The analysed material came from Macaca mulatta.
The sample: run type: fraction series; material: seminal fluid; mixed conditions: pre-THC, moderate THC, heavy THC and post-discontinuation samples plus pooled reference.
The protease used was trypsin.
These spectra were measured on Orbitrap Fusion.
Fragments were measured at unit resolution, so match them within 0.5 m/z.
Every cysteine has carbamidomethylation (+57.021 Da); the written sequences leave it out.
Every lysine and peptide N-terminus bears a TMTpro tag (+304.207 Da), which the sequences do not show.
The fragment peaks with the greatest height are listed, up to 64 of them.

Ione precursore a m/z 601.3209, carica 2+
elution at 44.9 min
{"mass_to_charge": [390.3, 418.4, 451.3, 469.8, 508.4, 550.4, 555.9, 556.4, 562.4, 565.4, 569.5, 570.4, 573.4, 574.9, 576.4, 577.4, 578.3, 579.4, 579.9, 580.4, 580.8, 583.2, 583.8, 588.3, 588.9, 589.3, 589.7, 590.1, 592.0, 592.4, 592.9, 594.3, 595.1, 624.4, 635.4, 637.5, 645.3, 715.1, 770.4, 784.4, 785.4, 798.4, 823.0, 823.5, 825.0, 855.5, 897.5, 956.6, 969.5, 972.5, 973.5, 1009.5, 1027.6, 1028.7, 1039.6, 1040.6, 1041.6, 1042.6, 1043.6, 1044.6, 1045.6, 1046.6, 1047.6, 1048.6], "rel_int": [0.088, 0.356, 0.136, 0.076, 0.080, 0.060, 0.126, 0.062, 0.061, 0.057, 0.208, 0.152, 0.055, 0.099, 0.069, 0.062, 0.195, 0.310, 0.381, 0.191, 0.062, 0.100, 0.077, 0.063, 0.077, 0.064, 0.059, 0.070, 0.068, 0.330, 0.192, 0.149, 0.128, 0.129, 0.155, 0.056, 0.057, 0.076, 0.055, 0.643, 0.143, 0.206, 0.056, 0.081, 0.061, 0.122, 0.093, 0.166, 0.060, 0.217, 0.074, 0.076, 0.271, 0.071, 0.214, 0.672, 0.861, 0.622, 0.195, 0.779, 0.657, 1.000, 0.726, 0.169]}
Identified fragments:
624.4  y6
784.4  y7 +C
418.4  b1 +I
578.3  b2 +C
635.4  b3 +G
798.4  b4 +Y
855.5  b5 +G
956.6  b6 +T
1027.6  b7 +A
1009.5  b7-H2O
390.3  a1
550.4  a2
770.4  a4
592.4  precursor-H2O++
785.4  y7 isotope
1028.7  b7 isotope
Top candidate: ICGYGTAR (99%)
Formula: C45[13C]7H85N13[15N]2O15S; Calculated mass: 1200.6246 Da; Error: +2.2 ppm; Intensity explained: 24%; Bond coverage: 7 of 7; Species: Macaca mulatta; Precursor neutral mass: 1200.627 Da